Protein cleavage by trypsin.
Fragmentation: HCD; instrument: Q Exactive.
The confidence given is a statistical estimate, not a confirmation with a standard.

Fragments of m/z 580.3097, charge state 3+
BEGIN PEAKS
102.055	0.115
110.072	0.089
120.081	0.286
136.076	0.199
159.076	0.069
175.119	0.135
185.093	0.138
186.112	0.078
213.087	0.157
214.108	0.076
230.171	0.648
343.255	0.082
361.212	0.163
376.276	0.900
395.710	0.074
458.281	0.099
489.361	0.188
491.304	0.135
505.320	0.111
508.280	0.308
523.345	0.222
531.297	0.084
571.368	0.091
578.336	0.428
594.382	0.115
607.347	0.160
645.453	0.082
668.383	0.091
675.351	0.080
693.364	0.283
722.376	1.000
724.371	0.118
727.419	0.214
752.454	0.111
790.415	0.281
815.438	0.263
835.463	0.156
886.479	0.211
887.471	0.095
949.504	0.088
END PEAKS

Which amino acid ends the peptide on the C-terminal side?
Lysine (K)

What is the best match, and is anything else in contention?
[TMT6plex]-MFVDLNPDSDK[TMT6plex], probability 99%

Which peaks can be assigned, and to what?
immonium F	120.081
PD-CO internal	185.093
PD internal	213.087
cleaved tag	230.171
b1	361.212
y1	376.276
y5^2+	395.710
y2	491.304
b2	508.280
y3	578.336
b3	607.347
y4-H2O	675.351
y4	693.364
b4	722.376
y5	790.415
b5	835.463
b6	949.504

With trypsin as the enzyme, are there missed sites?
None were missed.

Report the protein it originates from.
Guanine nucleotide-binding protein subunit alpha-11 (GNA11, P29992), residues 312 to 322 (shared; other genes: 1).

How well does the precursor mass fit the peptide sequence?
m/z calculated: 580.3077. Resulting error: +3.4 ppm.